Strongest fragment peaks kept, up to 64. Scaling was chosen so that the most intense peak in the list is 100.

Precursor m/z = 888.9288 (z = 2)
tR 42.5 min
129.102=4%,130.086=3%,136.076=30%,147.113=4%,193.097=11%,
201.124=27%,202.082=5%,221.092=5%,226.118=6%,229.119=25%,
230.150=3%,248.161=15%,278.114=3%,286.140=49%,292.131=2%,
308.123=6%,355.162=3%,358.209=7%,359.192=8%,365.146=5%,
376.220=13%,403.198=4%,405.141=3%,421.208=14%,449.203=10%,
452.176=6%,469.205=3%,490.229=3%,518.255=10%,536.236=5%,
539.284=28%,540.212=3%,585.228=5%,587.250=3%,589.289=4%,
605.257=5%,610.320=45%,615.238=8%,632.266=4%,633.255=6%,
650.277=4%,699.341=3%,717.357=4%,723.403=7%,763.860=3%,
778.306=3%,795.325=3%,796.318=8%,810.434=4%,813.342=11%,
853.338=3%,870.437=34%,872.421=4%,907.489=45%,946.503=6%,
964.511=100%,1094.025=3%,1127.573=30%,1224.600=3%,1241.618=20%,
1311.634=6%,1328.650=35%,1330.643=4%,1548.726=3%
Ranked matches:
- DLGYSNYGPSIAYQTK	confident, 99%
Modified residues: none; Elemental formula: C80H117N19O27; Theoretical neutral mass: 1775.8366 Da; Explained intensity: 84%; Backbone bonds with an ion: 14 of 15; From protein: SLIT and NTRK-like protein 5 (SLITRK5, O94991); Protein positions: 352-367; Residues whose order the peaks leave open: D1-L2
Peaks accounted for: 129.102: y(1)-18, 130.086: y(1)-17, 136.076: immonium Y, 147.113: y(1), 193.097: int. GY-28, 201.124: a(2), 202.082: int. SN, 221.092: int. GY, 229.119: b(2), 230.150: y(2)-18, 248.161: y(2), 278.114: int. NY, 286.140: b(3), 292.131: int. YQ, 308.123: int. GYS, 358.209: y(3)-18, 359.192: y(3)-17, 365.146: int. YSN, 376.220: y(3), 421.208: a(4), 449.203: b(4), 536.236: b(5), 539.284: y(4), 610.320: y(5), 632.266: b(6)-18, 633.255: b(6)-17, 650.277: b(6), 723.403: y(6), 795.325: b(7)-18, 796.318: b(7)-17, 810.434: y(7), 813.342: b(7), 853.338: b(8)-17, 907.489: y(8), 946.503: y(9)-18, 964.511: y(9), 1127.573: y(10), 1224.600: y(11)-17, 1241.618: y(11), 1311.634: y(12)-17, 1328.650: y(12), 1548.726: y(14)

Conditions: The material is from Homo sapiens. Peptides were produced with trypsin as the protease. How were the ions fragmented? By HCD.